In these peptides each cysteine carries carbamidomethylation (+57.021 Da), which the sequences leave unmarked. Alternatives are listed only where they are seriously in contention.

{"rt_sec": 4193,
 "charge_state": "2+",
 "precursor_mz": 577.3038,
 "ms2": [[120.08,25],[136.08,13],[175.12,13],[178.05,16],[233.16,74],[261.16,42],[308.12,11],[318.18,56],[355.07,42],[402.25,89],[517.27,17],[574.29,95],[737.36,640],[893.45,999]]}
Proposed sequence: LFGVYGDVQR
Assignment confidence: 99%
Not ruled out: n/a
Modified residues: none | Calculated monoisotopic mass: 1152.5928 Da | Error: +0.3 ppm | Backbone bonds with an ion: 7 of 9 | Cleavage: one end was not made by the enzyme
Ion assignments: y1 = 175.12, y3 = 402.25, y4 = 517.27, y5 = 574.29, y6 = 737.36, y8 = 893.45, b2 = 261.16, b3 = 318.18, a2 = 233.16, imm. F = 120.08, imm. Y = 136.08

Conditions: Source organism: Homo sapiens. Decellularized tissue sections; ECM enriched, solubilized in 8 M urea, reduced, alkylated, Lys-C and trypsin digested; label-free nanoUPLC-MS/MS (Orbitrap), Mascot search. Conditions of this sample: clinical group: ovarian cancer metastasis; extract: ECM enrichment, urea solubilization, trypsin digest. Cleaved with trypsin. Data acquired on Q Exactive.